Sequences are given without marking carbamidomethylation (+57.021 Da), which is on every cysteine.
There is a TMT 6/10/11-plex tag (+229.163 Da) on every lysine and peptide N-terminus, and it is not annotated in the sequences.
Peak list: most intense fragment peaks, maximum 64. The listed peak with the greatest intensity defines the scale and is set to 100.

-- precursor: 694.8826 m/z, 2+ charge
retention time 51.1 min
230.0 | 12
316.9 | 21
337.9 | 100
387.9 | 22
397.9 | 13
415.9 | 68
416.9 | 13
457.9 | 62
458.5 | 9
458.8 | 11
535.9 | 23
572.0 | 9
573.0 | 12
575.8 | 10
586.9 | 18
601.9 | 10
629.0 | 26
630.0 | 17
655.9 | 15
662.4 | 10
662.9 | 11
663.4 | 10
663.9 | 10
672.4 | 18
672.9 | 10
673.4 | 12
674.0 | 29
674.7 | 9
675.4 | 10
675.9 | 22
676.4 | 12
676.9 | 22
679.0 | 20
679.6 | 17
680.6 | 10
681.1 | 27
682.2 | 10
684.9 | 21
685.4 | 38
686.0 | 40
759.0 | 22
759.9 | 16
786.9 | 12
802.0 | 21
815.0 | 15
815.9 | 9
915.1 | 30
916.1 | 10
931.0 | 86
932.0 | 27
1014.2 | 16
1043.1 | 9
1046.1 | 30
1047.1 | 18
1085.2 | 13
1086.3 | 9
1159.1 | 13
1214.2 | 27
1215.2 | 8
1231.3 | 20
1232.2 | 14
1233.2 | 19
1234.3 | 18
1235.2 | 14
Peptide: LDESLQVAER
Reliability: 99%
Runners-up: nothing close
Molecular formula: C56[13C]4H102N15[15N]O21
Precursor mass error: -0.3 ppm
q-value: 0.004
Source protein: Clusterin (CLU, P10909)
Species: Homo sapiens
Peak identities: 931.0 (y8), 457.9 (b2), 685.4 (precursor-H2O^2), 915.1 (b6), 1046.1 (y9), 674.0 (b4), 1214.2 (b9), 932.0 (y8+i), 802.0 (y7), 586.9 (b3), 1047.1 (y9+i), 1014.2 (b7), 655.9 (b4-H2O), 1085.2 (b8), 916.1 (b6+i), 601.9 (y5), 1086.3 (b8+i), 1215.2 (b9+i)

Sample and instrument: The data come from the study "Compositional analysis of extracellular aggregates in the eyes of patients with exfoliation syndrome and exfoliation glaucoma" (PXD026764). Species: Homo sapiens. Sample details: material: lens capsule; fraction: 17% acetonitrile elution step. Digestion enzyme: trypsin. Fragmentation: CID; instrument: Orbitrap Fusion. Low-resolution MS/MS; allow 0.5 m/z on fragment masses.